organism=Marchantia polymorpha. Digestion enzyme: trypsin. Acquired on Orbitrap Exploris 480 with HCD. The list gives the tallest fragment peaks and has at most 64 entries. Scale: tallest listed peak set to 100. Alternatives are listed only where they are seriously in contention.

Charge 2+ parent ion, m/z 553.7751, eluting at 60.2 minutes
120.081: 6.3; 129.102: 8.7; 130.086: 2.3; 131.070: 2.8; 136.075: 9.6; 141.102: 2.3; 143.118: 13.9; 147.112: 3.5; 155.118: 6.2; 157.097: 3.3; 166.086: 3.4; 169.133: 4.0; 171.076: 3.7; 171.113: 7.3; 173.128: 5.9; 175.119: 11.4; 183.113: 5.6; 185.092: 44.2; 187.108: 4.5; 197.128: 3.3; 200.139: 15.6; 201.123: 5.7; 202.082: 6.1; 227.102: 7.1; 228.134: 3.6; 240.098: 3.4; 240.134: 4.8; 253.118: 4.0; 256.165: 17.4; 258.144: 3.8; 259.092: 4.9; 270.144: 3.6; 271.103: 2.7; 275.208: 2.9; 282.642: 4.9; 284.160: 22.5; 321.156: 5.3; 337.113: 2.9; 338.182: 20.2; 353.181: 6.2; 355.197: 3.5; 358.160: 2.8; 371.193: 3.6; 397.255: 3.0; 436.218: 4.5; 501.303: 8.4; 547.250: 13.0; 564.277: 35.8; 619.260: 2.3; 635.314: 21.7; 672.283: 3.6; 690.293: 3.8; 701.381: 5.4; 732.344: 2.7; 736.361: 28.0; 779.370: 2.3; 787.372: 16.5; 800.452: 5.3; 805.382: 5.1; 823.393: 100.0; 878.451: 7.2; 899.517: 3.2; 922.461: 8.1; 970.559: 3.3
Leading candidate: [Acetyl]-AAVSTAPEYR (prob. 99%)
Mods: acetylation on the N-terminus
Calculated monoisotopic mass: 1105.5404 Da
Explained intensity: 68%
Cleavages seen: 7 of 9
Order not shown by the fragments: A1-A2, P7-E8
Ions assigned:
imm Y 136.08
internal-AV-CO 143.12
a2 157.10
internal-AV 171.11
y1 175.12
b2 185.09
internal-VS 187.11
internal-PE 227.10
internal-AVS-H2O 240.13
a3 256.17
internal-AVS 258.14
internal-TAP 270.14
b3 284.16
y2-NH3 321.16
y2 338.18
b4-H2O 353.18
b4 371.19
y4-NH3 547.25
y4 564.28
y5 635.31
y6 736.36
y7-H2O 805.38
y7 823.39
y8 922.46